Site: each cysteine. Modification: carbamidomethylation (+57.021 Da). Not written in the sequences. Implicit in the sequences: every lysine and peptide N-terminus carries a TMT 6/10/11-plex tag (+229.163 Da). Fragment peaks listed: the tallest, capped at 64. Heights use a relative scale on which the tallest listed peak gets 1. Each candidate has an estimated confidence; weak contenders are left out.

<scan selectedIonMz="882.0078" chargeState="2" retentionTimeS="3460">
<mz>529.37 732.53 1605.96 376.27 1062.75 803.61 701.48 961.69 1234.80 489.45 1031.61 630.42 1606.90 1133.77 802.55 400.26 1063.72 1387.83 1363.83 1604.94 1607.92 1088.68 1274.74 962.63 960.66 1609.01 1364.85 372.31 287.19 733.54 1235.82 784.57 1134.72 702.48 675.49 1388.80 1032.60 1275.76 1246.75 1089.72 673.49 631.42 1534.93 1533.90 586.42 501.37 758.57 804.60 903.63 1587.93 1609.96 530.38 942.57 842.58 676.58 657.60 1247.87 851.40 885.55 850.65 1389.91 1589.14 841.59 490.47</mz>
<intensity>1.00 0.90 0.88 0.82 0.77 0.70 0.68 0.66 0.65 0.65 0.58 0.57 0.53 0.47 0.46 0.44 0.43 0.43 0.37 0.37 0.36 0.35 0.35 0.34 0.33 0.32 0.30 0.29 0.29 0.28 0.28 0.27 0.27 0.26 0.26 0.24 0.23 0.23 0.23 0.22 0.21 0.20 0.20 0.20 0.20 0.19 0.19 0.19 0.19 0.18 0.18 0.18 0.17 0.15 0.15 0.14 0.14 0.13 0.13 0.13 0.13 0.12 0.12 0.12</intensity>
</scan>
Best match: GIETATTGAGWLK - confident
Calculated mass: 1762.0031 Da | Mass error: -1.2 ppm | Intensity explained: 80% | From protein: Uncharacterized protein (PCAL00307_LOCUS15311, A0A7S4A0Z6) | Protein positions: 58-70 | Organism: Pelagomonas calceolata | Measured neutral mass: 1762.001 Da | Order not shown by the fragments: none
Fragment annotation:
376.27,y1
489.45,y2
675.49,y3
732.53,y4
803.61,y5
961.69,y7
1062.75,y8
1133.77,y9
1234.80,y10
1363.83,y11
287.19,b1
400.26,b2
529.37,b3
630.42,b4
701.48,b5
802.55,b6
903.63,b7
960.66,b8
1031.61,b9
1088.68,b10
1274.74,b11
1387.83,b12
657.60,y3-H2O
842.58,y6-H2O
784.57,b6-H2O
885.55,b7-H2O
942.57,b8-H2O
372.31,a2
501.37,a3
673.49,a5
1246.75,a11
490.47,y2 iso1
530.38,b3 iso1
631.42,b4 iso1
676.58,y3 iso1
702.48,b5 iso1
733.54,y4 iso1
804.60,y5 iso1
962.63,y7 iso1
1032.60,b9 iso1
1063.72,y8 iso1
1089.72,b10 iso1
1134.72,y9 iso1
1235.82,y10 iso1
1275.76,b11 iso1
1364.85,y11 iso1
1388.80,b12 iso1

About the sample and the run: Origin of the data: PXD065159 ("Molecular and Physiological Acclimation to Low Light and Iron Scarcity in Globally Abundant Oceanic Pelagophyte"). Sample from Pelagomonas calceolata. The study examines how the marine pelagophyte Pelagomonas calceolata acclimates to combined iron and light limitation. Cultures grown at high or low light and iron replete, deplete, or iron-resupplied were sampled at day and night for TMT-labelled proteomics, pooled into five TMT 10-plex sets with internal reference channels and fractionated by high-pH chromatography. Sample details: strain: CCMP1756; material: cells; medium: Aquil synthetic seawater; mixed conditions: iron replete, deplete and resupply at high and low light, day and night, plus pooled reference; fraction: 4. Digestion protease: trypsin. The instrument was LTQ Orbitrap Velos, and the fragmentation method was CID. Fragments were measured at unit resolution, so match them within 0.5 m/z.